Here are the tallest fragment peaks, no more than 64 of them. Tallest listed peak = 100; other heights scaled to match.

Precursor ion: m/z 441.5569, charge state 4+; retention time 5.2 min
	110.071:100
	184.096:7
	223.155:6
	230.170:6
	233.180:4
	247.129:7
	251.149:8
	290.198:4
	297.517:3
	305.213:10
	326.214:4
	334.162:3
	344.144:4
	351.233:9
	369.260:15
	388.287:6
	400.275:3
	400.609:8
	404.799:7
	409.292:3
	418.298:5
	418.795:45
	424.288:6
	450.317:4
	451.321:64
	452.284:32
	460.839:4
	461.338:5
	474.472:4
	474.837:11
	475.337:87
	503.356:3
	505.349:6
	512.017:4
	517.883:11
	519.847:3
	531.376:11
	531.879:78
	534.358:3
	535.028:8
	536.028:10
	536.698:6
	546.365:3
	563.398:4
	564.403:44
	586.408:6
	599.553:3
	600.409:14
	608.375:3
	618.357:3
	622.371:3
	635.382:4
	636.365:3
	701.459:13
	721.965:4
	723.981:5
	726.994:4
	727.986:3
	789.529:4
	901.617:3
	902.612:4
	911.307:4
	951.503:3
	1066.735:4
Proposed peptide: (tmtpro)-LVK(tmtpro)LHIK(tmtpro)
Confidence: 0.95
Also possible: none close
Mods: a TMTpro tag on the N-terminus, a TMTpro tag on K3 and a TMTpro tag on K7
Molecular formula: C65[13C]21H150N14[15N]6O17
Theoretical neutral mass: 1762.2014 Da
Matched intensity: 58%
Bonds covered: 5 of 6
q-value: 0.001
Organism: Homo sapiens
Assigned peaks: 110.07 (imm H) | 475.34 (b3++) | 531.88 (b4++) | 451.32 (y1) | 564.40 (y2) | 600.41 (b5++) | 701.46 (y3) | 305.21 (tag ion) | 351.23 (y3++) | 251.15 (LH internal) | 400.61 (b5+++) | 223.16 (LH-CO internal) | 418.30 (b1)

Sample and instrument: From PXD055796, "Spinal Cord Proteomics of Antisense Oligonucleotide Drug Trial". The sample originates from Homo sapiens. Sample details: run type: fraction series; material: spinal cord tissue; extract: high-pH reversed-phase peptide fraction; fraction: 58. The enzyme used for digestion was trypsin. The spectra come from Orbitrap Astral, and fragmentation was by HCD.